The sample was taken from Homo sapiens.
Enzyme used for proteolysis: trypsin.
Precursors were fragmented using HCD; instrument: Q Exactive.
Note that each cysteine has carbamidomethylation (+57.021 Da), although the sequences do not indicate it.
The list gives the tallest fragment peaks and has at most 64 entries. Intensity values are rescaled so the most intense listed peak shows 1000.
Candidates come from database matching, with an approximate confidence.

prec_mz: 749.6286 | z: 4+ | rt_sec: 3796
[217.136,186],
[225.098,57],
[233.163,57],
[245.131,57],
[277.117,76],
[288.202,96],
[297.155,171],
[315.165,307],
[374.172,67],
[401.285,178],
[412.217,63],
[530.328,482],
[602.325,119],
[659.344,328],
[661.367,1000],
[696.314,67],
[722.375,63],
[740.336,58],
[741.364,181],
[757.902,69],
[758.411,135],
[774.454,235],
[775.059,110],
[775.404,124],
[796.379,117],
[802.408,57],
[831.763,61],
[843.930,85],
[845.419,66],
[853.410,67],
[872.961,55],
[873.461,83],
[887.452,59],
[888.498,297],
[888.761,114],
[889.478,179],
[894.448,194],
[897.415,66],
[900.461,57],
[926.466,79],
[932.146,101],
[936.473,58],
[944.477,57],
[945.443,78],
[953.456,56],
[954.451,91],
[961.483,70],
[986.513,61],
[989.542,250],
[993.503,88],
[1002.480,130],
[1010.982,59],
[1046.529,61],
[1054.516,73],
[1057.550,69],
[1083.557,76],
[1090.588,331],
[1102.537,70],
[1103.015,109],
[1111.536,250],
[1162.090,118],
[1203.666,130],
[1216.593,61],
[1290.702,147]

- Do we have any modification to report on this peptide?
  Nope.

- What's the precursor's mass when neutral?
  2994.485 Da, where the mass equals 4 times (m/z − 1.00728).

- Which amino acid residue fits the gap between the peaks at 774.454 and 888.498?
  Gap: 114.044 | Match: asparagine (N) | Residue mass: 114.043

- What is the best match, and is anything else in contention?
  NSLFEYQKNNKDSHSLTTNIMEILR (confident)

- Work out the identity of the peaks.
  y5 = 661.367 | y4 = 530.328 | y9 = 1090.588 | b3 = 315.165 | y7 = 888.498 | b19^2+ = 1111.536 | y8 = 989.542 | y6 = 774.454 | y22^3+ = 894.448 | int(IM-CO) = 217.136 | y3 = 401.285 | b3-H2O = 297.155 | y11 = 1290.702 | y10 = 1203.666 | b19-NH3^2+ = 1103.015 | y23^3+ = 932.146 | y2 = 288.202 | y17^2+ = 993.503 | int(FE) = 277.117 | b18^2+ = 1054.516 | y13^2+ = 757.902 | y18^2+ = 1057.550 | b14^2+ = 853.410 | int(IME) = 374.172 | y21^3+ = 845.419 | y16^2+ = 936.473 | y20^3+ = 802.408 | int(IM) = 245.131 | int(SH) = 225.098 | b16^2+ = 953.456

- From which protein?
  Fibrinogen alpha chain (FGA, P02671), residues 90 to 114.

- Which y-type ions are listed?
  y2, y3, y4, y5, y6, y7, y8, y9, y10, y11, y13, y16, y17, y18, y20, y21, y22 and y23.

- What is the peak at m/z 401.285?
  The peak at m/z 401.285 is y3: the last 3 residues (ILR), charge 1+.

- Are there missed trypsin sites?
  2, C-terminal to K8 and K11.